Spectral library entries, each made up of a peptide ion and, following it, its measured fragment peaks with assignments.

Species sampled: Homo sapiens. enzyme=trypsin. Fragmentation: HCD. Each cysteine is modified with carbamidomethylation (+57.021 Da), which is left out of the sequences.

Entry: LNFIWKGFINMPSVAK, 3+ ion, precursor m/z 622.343
{120.081, 0.75} F immonium
{129.102, 0.97} y1-H2O
{136.076, 1.00}
{159.092, 0.45} W immonium
{159.113, 0.63} y3++
{193.097, 0.90}
{200.139, 0.29} a2
{211.108, 0.31} b2-NH3
{228.134, 0.83} b2
{233.165, 0.54} internal FI-CO
{261.160, 0.57} internal FI
{298.155, 0.32}
{308.124, 0.09}
{315.182, 0.26} internal WK
{317.218, 0.08} y3
{330.182, 0.14}
{355.198, 0.10} internal PSVA
{375.203, 0.33} b3
{404.250, 0.08} y4
{435.750, 0.16}
{443.266, 0.16}
{446.260, 0.08}
{463.777, 0.07}
{483.294, 0.05} y5-H2O
{501.303, 0.81} y5
{561.288, 0.16}
{586.330, 0.16}
{596.332, 0.26} y11++
{632.347, 0.23} y6
{674.373, 0.18} b5
{689.371, 0.26} y12++
{699.415, 0.17}
{729.364, 0.07} y7-NH3
{745.913, 0.09} y13++
{746.389, 0.44} y7
{773.445, 0.05}
{812.499, 0.14}
{819.446, 0.15} y14++
{859.475, 0.26} b7
{870.495, 0.61}
{877.031, 0.22}
{925.585, 0.11}
{926.548, 0.11}
{941.071, 0.06}
{941.561, 0.07}
{977.093, 0.05}
{989.527, 0.06} b8-NH3
{1006.546, 0.22} b8
{1046.536, 0.05} y10-NH3
{1063.561, 0.85} y10
{1090.632, 0.06}
{1137.584, 0.04}
{1153.697, 0.09}
{1154.714, 0.04}
{1172.679, 0.05}
{1191.656, 0.27} y11
{1216.648, 0.02} b10-NH3
{1221.658, 0.02}
{1231.623, 0.02}
{1233.670, 0.02} b10
{1251.629, 0.02}
{1281.784, 0.02}
{1377.735, 0.14} y12
{1753.026, 0.03}
Confidence: secure

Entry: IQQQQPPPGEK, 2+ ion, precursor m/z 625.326
{110.071, 0.09}
{129.065, 0.09}
{129.101, 0.21} y1-H2O
{131.117, 0.47}
{146.091, 0.14}
{147.112, 0.13} y1
{208.096, 0.07}
{225.122, 0.26} b2-NH3
{239.112, 0.17}
{240.096, 0.37}
{242.148, 0.75} b2
{257.123, 0.47} internal QQ
{351.128, 0.11}
{367.170, 0.16}
{368.154, 0.35}
{369.186, 0.14}
{370.206, 0.26} b3
{385.181, 0.21} internal QQQ
{430.227, 0.48} y4
{478.229, 0.13} internal PPPGE
{495.751, 0.26} y9-H2O++
{496.244, 0.14} y9-NH3++
{497.244, 0.21}
{498.264, 0.14} b4
{509.269, 0.11} y5-H2O
{514.271, 0.12}
{527.279, 1.00} y5
{551.266, 0.10}
{559.779, 0.29} y10-H2O++
{597.307, 0.66}
{606.322, 0.15} y6-H2O
{608.310, 0.05} b5-H2O
{609.295, 0.05} b5-NH3
{723.374, 0.02} b6
{734.379, 0.16} y7-H2O
{735.362, 0.43} y7-NH3
{742.379, 0.01}
{752.389, 0.11} y7
{820.430, 0.02} b7
{845.409, 0.03}
{846.395, 0.02}
{862.437, 0.05} y8-H2O
{863.421, 0.16} y8-NH3
{880.447, 0.20} y8
{972.454, 0.01}
{973.467, 0.06}
{974.453, 0.06}
{990.496, 0.10} y9-H2O
{991.479, 0.33} y9-NH3
{1008.505, 0.51} y9
{1102.511, 0.05}
{1119.536, 0.14} y10-NH3
{1136.562, 0.03} y10
{1147.532, 0.02}
Confidence: secure